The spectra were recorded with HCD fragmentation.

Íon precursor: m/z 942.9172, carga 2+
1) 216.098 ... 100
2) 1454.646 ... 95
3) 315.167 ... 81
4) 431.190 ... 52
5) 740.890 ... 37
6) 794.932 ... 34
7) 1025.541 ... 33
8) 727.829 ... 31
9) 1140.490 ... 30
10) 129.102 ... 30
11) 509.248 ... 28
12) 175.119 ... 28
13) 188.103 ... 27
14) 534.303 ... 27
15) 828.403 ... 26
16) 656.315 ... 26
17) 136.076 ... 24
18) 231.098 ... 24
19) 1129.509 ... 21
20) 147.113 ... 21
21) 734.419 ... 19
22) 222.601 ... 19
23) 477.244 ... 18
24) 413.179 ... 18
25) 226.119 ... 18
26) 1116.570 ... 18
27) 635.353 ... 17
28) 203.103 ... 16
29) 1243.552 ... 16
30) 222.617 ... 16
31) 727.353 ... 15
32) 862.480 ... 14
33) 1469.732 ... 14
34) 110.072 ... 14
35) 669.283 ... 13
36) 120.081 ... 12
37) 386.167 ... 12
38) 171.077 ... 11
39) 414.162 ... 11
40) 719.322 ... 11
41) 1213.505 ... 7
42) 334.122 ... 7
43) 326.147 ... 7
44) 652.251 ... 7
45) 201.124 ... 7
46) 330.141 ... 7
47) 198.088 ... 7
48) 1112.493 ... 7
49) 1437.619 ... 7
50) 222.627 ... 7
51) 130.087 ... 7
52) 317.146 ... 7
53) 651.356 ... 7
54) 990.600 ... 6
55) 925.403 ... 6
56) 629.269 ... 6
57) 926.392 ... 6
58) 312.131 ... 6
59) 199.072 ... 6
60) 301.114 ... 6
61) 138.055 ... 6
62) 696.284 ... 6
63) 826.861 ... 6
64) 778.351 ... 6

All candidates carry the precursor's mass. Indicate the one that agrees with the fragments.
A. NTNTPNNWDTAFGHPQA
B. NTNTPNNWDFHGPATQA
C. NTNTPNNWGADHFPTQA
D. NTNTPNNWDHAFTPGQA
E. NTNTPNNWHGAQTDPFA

A
Totals of matched b and y ions: 13 for A, 9 for B, 8 for C, 9 for D and 8 for E.

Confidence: 0.99
Explained peaks: 315.167 y3, 509.248 y5, 656.315 y6, 727.353 y7, 828.403 y8, 1129.509 y10, 1243.552 y11, 1454.646 y13, 727.829 y13(2+), 778.351 y14(2+), 216.098 b2, 330.141 b3, 431.190 b4, 1437.619 y13-NH3, 826.861 y15-NH3(2+), 198.088 b2-H2O, 199.072 b2-NH3, 312.131 b3-H2O, 413.179 b4-H2O, 414.162 b4-NH3, 188.103 a2, 226.119 int. PQ, 317.146 int. TNT, 326.147 int. PNN, 110.072 imm(H), 120.081 imm(F)